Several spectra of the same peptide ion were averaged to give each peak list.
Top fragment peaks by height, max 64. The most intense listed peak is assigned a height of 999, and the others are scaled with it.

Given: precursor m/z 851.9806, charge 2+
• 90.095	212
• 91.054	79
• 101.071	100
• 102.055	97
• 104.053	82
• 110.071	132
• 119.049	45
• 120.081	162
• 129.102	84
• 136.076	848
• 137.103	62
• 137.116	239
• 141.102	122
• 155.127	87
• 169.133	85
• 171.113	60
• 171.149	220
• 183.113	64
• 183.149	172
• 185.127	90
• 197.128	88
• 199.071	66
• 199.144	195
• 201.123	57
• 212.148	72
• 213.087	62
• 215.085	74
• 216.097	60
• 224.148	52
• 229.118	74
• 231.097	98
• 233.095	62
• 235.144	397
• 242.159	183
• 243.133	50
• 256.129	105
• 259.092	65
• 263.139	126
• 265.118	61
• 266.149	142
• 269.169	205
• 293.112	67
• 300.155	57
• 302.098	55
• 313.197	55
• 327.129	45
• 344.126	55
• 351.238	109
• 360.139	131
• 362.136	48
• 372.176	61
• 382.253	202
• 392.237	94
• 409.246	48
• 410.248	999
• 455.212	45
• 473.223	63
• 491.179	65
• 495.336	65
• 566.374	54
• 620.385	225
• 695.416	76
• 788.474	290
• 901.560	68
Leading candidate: VVMTEELLPAPIPASK(+8)
How sure: almost certain, 99%
Close rivals: none in contention
PTMs: a heavy SILAC label on K16; Formula: C71[13C]6H131N15[15N]2O23S; Calculated mass: 1701.9466 Da; Bonds covered: 8 of 15; Protein match: Enterobactin synthase component B (entB, P0ADI4); Species: Escherichia coli; Order taken from the database: M3-L7, P9-A10, P11-I12
Fragment assignments: 410.25 -> y4, 788.47 -> y8, 137.12 -> y1-H2O, 620.39 -> y6, 171.15 -> a2, 199.14 -> b2, 242.16 -> y2, 266.15 -> int PAP, 360.14 -> int TEE, 256.13 -> int PAS, 102.06 -> imm E, 392.24 -> y4-H2O, 155.13 -> y1, 104.05 -> imm M, 901.56 -> y9, 491.18 -> int MTEE, 473.22 -> int TEEL, 372.18 -> int EEL, 344.13 -> int MTE-H2O, 313.20 -> y3, 224.15 -> y2-H2O, 362.14 -> int MTE

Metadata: The origin of the sample is Escherichia coli. The fragments were produced by HCD.